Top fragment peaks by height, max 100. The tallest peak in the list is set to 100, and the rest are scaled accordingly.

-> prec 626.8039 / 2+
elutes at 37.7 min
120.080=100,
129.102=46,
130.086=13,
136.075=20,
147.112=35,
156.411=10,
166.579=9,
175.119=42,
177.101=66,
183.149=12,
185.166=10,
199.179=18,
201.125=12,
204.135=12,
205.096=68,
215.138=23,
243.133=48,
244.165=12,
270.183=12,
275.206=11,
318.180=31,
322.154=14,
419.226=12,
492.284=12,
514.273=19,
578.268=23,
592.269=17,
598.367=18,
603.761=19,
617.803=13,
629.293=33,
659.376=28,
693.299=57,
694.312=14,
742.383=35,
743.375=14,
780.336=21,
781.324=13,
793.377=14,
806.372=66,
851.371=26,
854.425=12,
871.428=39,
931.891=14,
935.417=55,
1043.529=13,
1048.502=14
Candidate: GFLELDQQM(ox)R [99%]
PTMs: oxidation on M9; Matched intensity: 61%; Bonds covered: 7 of 9; Precursor neutral mass: 1251.593 Da
Peak assignments: imm. F (120.080); y1 (175.119); a2 (177.101); b2 (205.096); internal-LE-CO (215.138); internal-LE (243.133); b3 (318.180); y2 (322.154); y4-CH4SO (514.273); y4 (578.268); p-H2O 2+ (617.803); y5-CH4SO (629.293); y5 (693.299); y6-CH4SO (742.383); y6 (806.372); y7-CH4SO (871.428); y7 (935.417); y8 (1048.502)

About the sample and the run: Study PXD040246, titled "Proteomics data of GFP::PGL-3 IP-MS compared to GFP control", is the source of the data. The sample analysed here came from Caenorhabditis elegans. Embryo extracts incubated with GFP-Trap beads, washed, boiled in SDS buffer, SDS-PAGE and in-gel digestion; nanoLC (C18, 73-min gradient) on Orbitrap Exploris 480 with FAIMS Pro (CV -45/-65), DDA, label-free quantification. Recorded for this sample: material: embryos; treatment: heat stress (26 °C); extract: GFP-Trap immunoprecipitation. Proteolysis: trypsin. The fragmentation method was HCD, and the measurements were made on Orbitrap Exploris 480.